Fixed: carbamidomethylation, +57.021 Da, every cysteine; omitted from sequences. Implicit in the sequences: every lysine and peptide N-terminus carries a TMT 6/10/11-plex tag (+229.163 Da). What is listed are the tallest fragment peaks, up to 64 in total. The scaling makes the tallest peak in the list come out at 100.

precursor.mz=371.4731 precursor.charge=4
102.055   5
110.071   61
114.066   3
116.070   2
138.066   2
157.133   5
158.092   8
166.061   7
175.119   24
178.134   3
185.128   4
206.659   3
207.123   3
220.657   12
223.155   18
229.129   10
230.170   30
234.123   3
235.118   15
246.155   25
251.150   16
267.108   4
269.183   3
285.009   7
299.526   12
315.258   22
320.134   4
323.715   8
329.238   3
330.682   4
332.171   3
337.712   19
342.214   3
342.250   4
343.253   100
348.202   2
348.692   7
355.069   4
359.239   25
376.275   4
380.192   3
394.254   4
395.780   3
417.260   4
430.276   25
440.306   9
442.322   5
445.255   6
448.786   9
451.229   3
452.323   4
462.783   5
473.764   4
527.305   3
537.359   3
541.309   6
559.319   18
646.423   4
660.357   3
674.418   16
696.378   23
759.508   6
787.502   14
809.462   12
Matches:
  LPPHLHEALAR [99%]
Modified residues: only the fixed ones | Chemical formula: C65[13C]4H112N19[15N]O16 | Matched intensity: 83% | Cleavages seen: 10 of 10 | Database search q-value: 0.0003 | Protein match: Nucleoporin NIC96 (NIC96, G0S024) | Position in protein: 1098-1108 | Protein's organism: Chaetomium thermophilum | Precursor neutral mass: 1481.863 Da | Order taken from the database: none
Peak identities: {"b1": 343.253, "imm H": 110.071, "intact tag": 230.170, "y2": 246.155, "y4": 430.276, "y3": 359.239, "y1": 175.119, "y6": 696.378, "a1": 315.258, "b4^2+": 337.712, "int. HL-28": 223.155, "y5": 559.319, "int. HL": 251.150, "b4": 674.418, "int. PH": 235.118, "b5": 787.502, "y7": 809.462, "y2-17": 229.129, "b2": 440.306, "y1-17": 158.092, "y6^2+": 348.692, "int. PPHL": 445.255, "a5": 759.508, "y5-18": 541.309, "b6^2+": 462.783, "int. AL-28": 157.133, "imm E": 102.055, "int. HE": 267.108, "int. AL": 185.128, "b5^2+": 394.254, "a4": 646.423, "y8^2+": 473.764, "y3-17": 342.214, "b3": 537.359, "int. LHE": 380.192, "int. PH-28": 207.123, "b7^2+": 527.305, "int. LHEA": 451.229, "int. PPH": 332.171, "int. PHL": 348.202}

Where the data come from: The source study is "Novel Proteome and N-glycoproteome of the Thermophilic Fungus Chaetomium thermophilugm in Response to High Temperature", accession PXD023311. The analysed material came from Thermochaetoides thermophila. Sample conditions: strain: CGMCC 3.17990; material: mycelium; medium: CCM medium; time: 3 days growth; temperature: 30, 50 and 55 °C mixed in one TMT set; fraction: 18. The protein sample was treated with trypsin for digestion. The fragmentation method was HCD, and the measurements were made on Q Exactive Plus.